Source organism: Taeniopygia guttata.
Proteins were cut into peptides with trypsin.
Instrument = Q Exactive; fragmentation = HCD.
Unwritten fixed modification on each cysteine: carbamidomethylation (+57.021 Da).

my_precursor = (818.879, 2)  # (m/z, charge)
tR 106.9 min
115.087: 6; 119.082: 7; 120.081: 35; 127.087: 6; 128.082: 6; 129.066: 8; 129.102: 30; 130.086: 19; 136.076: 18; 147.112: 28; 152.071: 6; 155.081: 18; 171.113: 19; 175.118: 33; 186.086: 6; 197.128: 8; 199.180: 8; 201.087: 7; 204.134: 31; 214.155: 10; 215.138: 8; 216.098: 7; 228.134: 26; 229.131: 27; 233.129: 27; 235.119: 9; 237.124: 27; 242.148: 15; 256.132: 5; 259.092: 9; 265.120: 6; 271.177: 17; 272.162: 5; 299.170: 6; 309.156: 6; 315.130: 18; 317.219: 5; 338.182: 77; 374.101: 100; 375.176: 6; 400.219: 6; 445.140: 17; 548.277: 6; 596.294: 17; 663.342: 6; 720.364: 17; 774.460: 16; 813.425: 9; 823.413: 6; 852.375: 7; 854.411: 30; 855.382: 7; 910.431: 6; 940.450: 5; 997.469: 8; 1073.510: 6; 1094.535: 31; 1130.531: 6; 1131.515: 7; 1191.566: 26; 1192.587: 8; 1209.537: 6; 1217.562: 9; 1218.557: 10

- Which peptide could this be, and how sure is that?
  QDMAPPGGYGPIDYR
Chance of being right: 0.98
Other contenders: -

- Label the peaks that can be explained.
  y1: 175.118
y2: 338.182
y5: 663.342
y6: 720.364
y8: 940.450
y9: 997.469
y10: 1094.535
y11: 1191.566
y11^2: 596.294
y4-H2O: 548.277
a2: 216.098
internal-PPGG: 309.156
imm(Y): 136.076

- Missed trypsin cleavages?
  None present.

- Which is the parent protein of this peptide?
  NADH dehydrogenase [ubiquinone] 1 alpha subcomplex subunit 13 (NDUFA13, A0A674H3Z4), residues 8 to 22.

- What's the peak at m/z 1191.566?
  At m/z 1191.566: y11, corresponding to the last 11 residues (PPGGYGPIDYR), charge 1+.